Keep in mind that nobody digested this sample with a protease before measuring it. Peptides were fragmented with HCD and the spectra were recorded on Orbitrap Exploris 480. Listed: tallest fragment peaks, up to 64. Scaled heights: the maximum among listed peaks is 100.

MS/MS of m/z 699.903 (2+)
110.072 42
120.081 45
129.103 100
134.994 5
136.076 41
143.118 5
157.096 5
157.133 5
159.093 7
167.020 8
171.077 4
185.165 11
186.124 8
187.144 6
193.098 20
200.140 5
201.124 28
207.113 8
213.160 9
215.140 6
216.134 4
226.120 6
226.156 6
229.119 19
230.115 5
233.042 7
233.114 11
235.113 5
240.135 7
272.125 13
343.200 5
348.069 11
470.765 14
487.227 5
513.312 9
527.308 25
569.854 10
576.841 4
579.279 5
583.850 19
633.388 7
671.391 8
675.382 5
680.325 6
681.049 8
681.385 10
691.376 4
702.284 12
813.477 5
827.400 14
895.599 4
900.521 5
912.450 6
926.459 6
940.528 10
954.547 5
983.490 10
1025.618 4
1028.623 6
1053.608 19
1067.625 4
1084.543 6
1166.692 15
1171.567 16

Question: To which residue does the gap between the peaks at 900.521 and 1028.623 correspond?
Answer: The gap amounts to 128.102; the matching residue is lysine (K) at residue mass 128.095.

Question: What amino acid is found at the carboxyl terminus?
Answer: The residue is aspartate (D).

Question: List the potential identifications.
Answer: VGDVKDRVAILVD
Match confidence: almost certain, 99%
Alternatives: -

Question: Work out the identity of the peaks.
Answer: {"129.103": "a2", "527.308": "b10^2+", "583.850": "b11^2+", "1053.608": "b10", "1166.692": "b11", "470.765": "b9^2+", "272.125": "b3", "233.114": "y2", "940.528": "b9", "633.388": "b12^2+", "1028.623": "y9", "343.200": "int DVK", "900.521": "y8", "157.096": "b2", "1025.618": "a10"}
Likely co-fragmented peptide: VESTGVFTTMEKA [z=2] - b2 229.119, y5 579.279, y7 827.400, y9 983.490, y10 1084.543, y11 1171.567